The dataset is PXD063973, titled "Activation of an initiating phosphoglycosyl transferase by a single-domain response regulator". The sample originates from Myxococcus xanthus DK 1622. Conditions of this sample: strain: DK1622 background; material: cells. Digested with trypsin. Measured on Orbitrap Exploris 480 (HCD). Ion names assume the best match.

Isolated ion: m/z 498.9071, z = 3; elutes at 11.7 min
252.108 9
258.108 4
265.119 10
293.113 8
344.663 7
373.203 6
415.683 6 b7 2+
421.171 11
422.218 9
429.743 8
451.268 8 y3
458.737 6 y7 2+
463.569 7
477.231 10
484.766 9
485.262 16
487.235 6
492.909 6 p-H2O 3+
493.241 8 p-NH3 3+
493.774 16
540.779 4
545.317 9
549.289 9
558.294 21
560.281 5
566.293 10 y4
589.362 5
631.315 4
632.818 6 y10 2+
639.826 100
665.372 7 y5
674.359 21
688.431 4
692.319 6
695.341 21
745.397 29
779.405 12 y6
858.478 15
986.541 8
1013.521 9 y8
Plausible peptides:
1. TEHNPHNVDYLR, 99%
Modifications: none
Share of listed intensity explained: 16%
Backbone bonds with an ion: 7 of 11
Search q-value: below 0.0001
From protein: GTP cyclohydrolase-2 (ribA, Q1D4N5)
Organism: Myxococcus xanthus
Stretches of unproven order: T1-E2, H3-N4, Y10-R12